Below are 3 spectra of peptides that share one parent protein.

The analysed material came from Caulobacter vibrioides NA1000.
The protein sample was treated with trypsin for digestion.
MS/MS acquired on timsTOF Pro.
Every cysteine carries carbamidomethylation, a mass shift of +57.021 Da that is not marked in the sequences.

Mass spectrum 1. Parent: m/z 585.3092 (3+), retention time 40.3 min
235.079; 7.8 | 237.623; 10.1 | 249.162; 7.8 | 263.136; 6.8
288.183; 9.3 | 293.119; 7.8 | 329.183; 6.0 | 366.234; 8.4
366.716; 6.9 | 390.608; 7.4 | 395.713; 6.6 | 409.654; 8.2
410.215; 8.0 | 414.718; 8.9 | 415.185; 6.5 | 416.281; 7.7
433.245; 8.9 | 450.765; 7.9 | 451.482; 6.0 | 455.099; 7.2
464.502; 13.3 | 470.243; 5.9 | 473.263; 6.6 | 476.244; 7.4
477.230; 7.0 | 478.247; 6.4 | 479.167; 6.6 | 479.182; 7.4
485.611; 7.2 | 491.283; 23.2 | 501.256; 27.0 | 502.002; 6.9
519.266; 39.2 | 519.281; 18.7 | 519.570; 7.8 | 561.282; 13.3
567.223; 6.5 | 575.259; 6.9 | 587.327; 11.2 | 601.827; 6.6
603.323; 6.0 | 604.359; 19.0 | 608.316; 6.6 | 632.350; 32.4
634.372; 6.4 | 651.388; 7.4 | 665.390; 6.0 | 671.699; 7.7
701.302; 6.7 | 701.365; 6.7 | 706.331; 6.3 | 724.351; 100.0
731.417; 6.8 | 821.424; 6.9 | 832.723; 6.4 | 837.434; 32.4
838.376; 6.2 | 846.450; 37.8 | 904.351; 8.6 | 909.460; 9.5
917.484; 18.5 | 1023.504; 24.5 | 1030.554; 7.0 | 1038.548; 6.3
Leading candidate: RFNTLVDALYEADVK [0.99]
Labelled peaks:
y5 561.282
y6 724.351
y7 837.434
y9 1023.504
b4 519.266
b5 632.350
b6 731.417
b7 846.450
b8 917.484
b9 1030.554
y6-H2O 706.331
y7-H2O++ 410.215
b4-H2O 501.256
b7-H2O++ 414.718
a5 604.359
int NTL 329.183
int ALYE 477.230

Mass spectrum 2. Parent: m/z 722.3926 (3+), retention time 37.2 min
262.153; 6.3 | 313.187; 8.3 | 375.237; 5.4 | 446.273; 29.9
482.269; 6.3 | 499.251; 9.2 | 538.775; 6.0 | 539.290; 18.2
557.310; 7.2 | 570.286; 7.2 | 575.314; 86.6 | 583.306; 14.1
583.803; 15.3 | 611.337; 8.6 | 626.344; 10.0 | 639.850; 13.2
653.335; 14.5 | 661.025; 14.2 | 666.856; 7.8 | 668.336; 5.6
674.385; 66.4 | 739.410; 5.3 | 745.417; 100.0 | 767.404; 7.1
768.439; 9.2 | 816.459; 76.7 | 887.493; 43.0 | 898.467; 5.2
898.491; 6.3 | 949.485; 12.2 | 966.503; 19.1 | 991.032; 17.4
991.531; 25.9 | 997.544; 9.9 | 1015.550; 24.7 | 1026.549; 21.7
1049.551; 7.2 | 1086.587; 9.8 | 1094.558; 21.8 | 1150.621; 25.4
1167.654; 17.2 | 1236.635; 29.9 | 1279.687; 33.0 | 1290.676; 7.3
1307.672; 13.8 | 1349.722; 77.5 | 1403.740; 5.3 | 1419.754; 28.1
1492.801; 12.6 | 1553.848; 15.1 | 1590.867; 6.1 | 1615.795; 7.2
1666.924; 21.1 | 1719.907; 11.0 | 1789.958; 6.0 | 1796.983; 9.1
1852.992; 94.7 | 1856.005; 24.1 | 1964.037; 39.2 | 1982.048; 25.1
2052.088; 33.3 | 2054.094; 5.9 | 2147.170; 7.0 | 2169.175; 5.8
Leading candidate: LAQGEIRPDVAQAAAVEALSR [0.99]
Labelled peaks:
y2 262.153
y3 375.237
y4 446.273
y5 575.314
y6 674.385
y7 745.417
y8 816.459
y9 887.493
y10 1015.550
y11 1086.587
y15 1553.848
y16 1666.924
y17++ 898.491
y18 1852.992
y19++ 991.032
y19+++ 661.025
y20 2052.088
y20++ 1026.549
b3 313.187
b5 499.251
b7 768.439
b11 1150.621
b12++ 639.850
b13 1349.722
b16 1590.867
b17 1719.907
y5-H2O 557.310
y10-H2O 997.544
y12-H2O 1167.654
y19-NH3 1964.037
b13-NH3++ 666.856
b14-NH3 1403.740
y19++ isotope 991.531

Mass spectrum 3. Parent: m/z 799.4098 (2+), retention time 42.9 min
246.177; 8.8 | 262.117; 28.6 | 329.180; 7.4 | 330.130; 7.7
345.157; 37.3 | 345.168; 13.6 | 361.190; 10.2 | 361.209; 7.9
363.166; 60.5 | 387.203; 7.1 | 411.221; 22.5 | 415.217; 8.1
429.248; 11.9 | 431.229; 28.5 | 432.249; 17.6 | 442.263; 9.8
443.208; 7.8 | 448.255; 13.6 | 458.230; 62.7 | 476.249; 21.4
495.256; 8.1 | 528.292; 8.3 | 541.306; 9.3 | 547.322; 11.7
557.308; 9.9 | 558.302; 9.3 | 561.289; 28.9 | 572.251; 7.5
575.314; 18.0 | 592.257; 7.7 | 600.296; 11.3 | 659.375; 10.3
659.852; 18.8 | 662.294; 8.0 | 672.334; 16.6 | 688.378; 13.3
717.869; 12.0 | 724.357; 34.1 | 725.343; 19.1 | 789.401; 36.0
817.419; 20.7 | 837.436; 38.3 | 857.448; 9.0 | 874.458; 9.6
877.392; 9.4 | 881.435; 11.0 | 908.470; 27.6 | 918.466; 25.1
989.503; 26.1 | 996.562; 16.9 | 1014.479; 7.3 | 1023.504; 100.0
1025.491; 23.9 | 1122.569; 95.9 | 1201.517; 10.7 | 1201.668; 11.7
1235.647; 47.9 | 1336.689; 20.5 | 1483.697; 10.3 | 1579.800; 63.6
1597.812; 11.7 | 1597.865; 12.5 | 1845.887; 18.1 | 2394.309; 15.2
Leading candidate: FNTLVDALYEADVK [0.99]
Labelled peaks:
y2 246.177
y3 361.209
y4 432.249
y5 561.289
y6 724.357
y7 837.436
y8 908.470
y9 1023.504
y10 1122.569
y11 1235.647
y12 1336.689
b2 262.117
b3 363.166
b4 476.249
b5 575.314
b8 874.458
y4-NH3 415.217
y12-H2O++ 659.852
b3-H2O 345.157
b5-H2O 557.308
b5-NH3 558.302
b6-H2O 672.334
b8-NH3 857.448
a4 448.255
a5 547.322
precursor 1597.812
int NTL 329.180

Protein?
Cell division protein ZapE (zapE, A0A0H3CC45).

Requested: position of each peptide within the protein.
LAQGEIRPDVAQAAAVEALSR (13-33), RFNTLVDALYEADVK (315-329), FNTLVDALYEADVK (316-329).

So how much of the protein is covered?
Coverage by residue: 36 of 372 (10%).